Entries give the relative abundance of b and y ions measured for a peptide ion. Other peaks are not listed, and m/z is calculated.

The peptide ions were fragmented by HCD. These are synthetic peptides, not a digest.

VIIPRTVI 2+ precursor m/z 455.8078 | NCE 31
585.3719;100% (y5)
698.4559;76% (y6)
213.1598;41% (b2)
811.5400;13% (y7)
132.1019;4% (y1)
680.4454;4% (b6)
293.1896;3% (y5++)
488.3191;3% (y4)
779.5138;2% (b7)
349.7316;1% (y6++)

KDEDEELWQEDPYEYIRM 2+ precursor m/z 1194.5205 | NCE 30
971.4655;100% (y7)
859.3680;28% (b7)
1045.4473;20% (b8)
1343.5936;18% (y10)
488.1987;16% (b4)
746.2839;15% (b6)
1215.5350;15% (y9)
582.3068;14% (y4)
1086.4924;14% (y8)
1417.5754;13% (b11)
306.1594;9% (y2)
1173.5059;8% (b9)
1119.9949;7% (b17++)
1529.6730;7% (y11)
419.2435;6% (y3)
617.2413;6% (b5)
711.3494;6% (y5)
244.1292;5% (b2)
373.1718;5% (b3)
1302.5485;4% (b10)
874.4128;2% (y6)

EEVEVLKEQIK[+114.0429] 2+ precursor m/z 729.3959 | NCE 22
261.1557;100% (y1)
1197.6361;72% (b10)
872.5200;67% (y6)
1100.6310;39% (y8)
759.4359;38% (y5)
971.5884;33% (y7)
374.2398;30% (y2)
259.0925;28% (b2)
586.2719;26% (b5)
600.3533;24% (y9++)
1084.5521;22% (b9)
487.2035;21% (b4)
699.3560;21% (b6)
631.3409;18% (y4)
358.1609;15% (b3)
1199.6995;13% (y9)
956.4935;11% (b8)
502.2984;5% (y3)

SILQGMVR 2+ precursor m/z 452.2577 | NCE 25
703.3920;100% (y6)
590.3079;56% (y5)
462.2493;53% (y4)
201.1234;41% (b2)
352.1996;28% (y6++)
314.2074;8% (b3)
175.1190;4% (y1)
295.6576;3% (y5++)
274.1874;2% (y2)
405.2278;2% (y3)
408.7416;1% (y7++)
442.2660;1% (b4)

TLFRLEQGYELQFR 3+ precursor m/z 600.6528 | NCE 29
793.4097;100% (y12++)
563.3300;28% (y4)
692.3726;23% (y5)
945.5153;15% (b8)
215.1390;13% (b2)
912.4574;13% (y7)
760.4352;11% (b6)
450.2459;9% (y3)
175.1190;7% (y1)
322.1874;5% (y2)
849.9517;4% (y13++)
855.4359;4% (y6)
888.4938;4% (b7)
1108.5786;3% (b9)

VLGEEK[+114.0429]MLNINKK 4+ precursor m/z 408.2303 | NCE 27
389.2507;100% (y3)
709.3770;89% (y11++)
147.1128;85% (y1)
616.3777;75% (y5)
473.2538;51% (y11+++)
680.8663;48% (y10++)
454.2466;46% (y10+++)
502.3347;35% (y4)
213.1598;31% (b2)
729.4617;29% (y6)
510.9485;21% (y12+++)
551.8237;20% (y8++)
430.7548;18% (y7++)
365.2345;16% (y6++)
860.5023;15% (y7)
275.2078;11% (y2)
308.6925;10% (y5++)
399.2238;9% (b4)
251.6710;8% (y4++)

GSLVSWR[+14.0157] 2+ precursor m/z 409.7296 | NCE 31
462.2459;100% (y3)
561.3143;83% (y4)
189.1346;17% (y1)
674.3984;16% (y5)
258.1448;9% (b3)
375.2139;9% (y2)
145.0608;6% (b2)

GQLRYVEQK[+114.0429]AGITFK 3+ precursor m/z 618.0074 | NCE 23
618.3358;100% (b5)
636.3715;8% (y6)
608.8253;6% (b9++)
565.3344;5% (y5)
617.8431;4% (y10++)
717.4042;4% (b6)
833.9674;4% (y13++)
846.4468;4% (b7)
644.3439;3% (b10++)
395.2289;2% (y3)
439.7584;2% (y7++)
503.7876;2% (y8++)
729.3966;2% (b12++)
878.5094;2% (y7)
974.5054;2% (b8)
186.0873;1% (b2)
568.3090;1% (y9++)
777.4254;1% (y12++)